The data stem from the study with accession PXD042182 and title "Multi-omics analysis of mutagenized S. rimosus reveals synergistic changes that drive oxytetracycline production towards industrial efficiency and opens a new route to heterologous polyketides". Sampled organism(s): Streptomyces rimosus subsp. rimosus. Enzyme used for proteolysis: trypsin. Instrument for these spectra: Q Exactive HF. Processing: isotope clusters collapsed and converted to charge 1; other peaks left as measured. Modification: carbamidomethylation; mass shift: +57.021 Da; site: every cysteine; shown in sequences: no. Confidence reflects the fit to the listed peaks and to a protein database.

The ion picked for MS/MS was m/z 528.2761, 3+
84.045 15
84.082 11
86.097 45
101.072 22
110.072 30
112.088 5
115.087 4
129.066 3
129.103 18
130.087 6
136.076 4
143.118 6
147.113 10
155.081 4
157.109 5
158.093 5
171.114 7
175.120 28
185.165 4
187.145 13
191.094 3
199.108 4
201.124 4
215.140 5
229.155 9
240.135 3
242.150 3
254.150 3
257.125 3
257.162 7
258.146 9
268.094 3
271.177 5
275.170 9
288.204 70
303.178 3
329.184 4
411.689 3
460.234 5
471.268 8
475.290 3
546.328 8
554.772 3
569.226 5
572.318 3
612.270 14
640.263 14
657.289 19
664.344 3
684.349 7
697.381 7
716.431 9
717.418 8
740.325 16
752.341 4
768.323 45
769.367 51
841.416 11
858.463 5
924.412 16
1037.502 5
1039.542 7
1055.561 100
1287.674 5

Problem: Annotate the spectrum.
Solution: [(147.113, "y_1"), (275.170, "y_2"), (475.290, "y_4"), (546.328, "y_5"), (716.431, "y_7"), (569.226, "b_4"), (640.263, "b_5"), (768.323, "b_6"), (924.412, "b_8"), (1037.502, "b_9"), (554.772, "b_10 2+"), (129.103, "y_1-H2O"), (130.087, "y_1-NH3"), (257.162, "y_2-H2O"), (258.146, "y_2-NH3"), (612.270, "a_5"), (740.325, "a_6"), (242.150, "int GIA"), (329.184, "int SIQ"), (84.045, "Imm-Q-NH3"), (84.082, "Imm-K-NH3"), (86.097, "Imm-L/I"), (101.072, "Imm-Q"), (110.072, "Imm-H"), (112.088, "Imm-R-NH3")]

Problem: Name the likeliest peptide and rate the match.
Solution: HRDCAQVGIASIQK
Assignment confidence: 99%
Also possible: none

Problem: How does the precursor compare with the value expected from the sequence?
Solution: The error is +1.2 ppm relative to the theoretical m/z of 528.2755.

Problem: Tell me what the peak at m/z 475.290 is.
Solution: That's y_4 at m/z 475.290, in other words the last 4 residues (SIQK), charge 1+.

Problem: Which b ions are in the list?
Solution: b4, b5, b6, b8, b9 and b10.